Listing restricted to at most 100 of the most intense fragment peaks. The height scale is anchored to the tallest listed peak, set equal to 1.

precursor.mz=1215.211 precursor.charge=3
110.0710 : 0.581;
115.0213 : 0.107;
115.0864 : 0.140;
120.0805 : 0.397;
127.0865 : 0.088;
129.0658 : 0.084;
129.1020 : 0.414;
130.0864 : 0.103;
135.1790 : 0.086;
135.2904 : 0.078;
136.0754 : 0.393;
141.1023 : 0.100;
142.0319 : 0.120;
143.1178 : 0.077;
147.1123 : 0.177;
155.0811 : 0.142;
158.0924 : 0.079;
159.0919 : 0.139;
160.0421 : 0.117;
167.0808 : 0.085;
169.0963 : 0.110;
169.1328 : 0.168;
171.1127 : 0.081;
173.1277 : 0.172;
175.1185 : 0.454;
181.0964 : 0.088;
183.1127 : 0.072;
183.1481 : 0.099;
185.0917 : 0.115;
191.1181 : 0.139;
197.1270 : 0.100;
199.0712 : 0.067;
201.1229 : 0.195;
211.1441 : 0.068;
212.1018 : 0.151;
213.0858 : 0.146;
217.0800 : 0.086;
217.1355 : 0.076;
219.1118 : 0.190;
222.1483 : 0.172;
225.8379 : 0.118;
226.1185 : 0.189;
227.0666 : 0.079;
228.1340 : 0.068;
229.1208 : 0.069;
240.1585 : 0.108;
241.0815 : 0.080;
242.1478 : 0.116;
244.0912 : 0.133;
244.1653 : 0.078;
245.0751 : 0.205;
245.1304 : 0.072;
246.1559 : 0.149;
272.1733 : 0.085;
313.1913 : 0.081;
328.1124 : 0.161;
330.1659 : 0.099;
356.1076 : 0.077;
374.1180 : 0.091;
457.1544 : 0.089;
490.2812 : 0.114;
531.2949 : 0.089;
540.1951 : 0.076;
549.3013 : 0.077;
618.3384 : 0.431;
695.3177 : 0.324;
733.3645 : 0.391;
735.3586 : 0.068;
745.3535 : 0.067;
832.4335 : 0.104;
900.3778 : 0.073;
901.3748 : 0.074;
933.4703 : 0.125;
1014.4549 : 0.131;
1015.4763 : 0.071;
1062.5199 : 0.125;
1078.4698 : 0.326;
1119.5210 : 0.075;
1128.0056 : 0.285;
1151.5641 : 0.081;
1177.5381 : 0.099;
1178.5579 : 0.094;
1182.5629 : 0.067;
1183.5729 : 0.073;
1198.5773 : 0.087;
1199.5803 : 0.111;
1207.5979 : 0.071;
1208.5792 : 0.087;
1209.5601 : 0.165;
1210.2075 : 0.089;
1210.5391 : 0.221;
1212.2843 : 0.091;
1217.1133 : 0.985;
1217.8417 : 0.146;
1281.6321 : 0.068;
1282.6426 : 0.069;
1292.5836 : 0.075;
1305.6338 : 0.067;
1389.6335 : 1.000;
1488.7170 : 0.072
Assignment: AFLQAILEHEEQDEEEDEVPDDETVN[Deamidated]QMIAR - 0.98
Mods: deamidation on N26
Chemical formula: C153H235N39O62S
Matched intensity: 41%
Bonds covered: 15 of 30
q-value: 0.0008
Observed mass: 3642.611 Da
Stretches of unproven order: A1-F2, L3-A5, I6-E11, Q12-E18, M28-I29
Assignments:
* 175.1185 = y1
* 246.1559 = y2
* 490.2812 = y4
* 618.3384 = y5
* 733.3645 = y6
* 832.4335 = y7
* 933.4703 = y8
* 1062.5199 = y9
* 1177.5381 = y10
* 1292.5836 = y11
* 1389.6335 = y12
* 695.3177 = y12^2
* 1488.7170 = y13
* 219.1118 = b2
* 531.2949 = b5
* 1281.6321 = b11
* 1078.4698 = b18^2
* 1128.0056 = b19^2
* 158.0924 = y1-NH3
* 191.1181 = a2
* 328.1124 = internal-PDD
* 330.1659 = internal-ETV
* 356.1076 = internal-DEE-H2O
* 374.1180 = internal-DEE
* 457.1544 = internal-PDDE
* 110.0710 = H immonium
* 120.0805 = F immonium
* 1282.6426 = b11 M+1

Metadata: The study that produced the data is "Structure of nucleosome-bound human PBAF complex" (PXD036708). The sample comes from Homo sapiens. PBAF (expressed in Expi293F cells) mixed 1:1 with acetylated nucleosome plus ADP-BeF3, cross-linked with DSS, acetone precipitated, reduced, alkylated, trypsin digested, C18 desalted; EASY-nLC, Q Exactive DDA, pLink2 analysis. The sample: strain: Expi293F; material: purified recombinant PBAF complex bound to acetylated nucleosome; treatment: DSS cross-linking with ADP-BeF3. Digestion protease: trypsin. Run on Q Exactive, fragmented with HCD.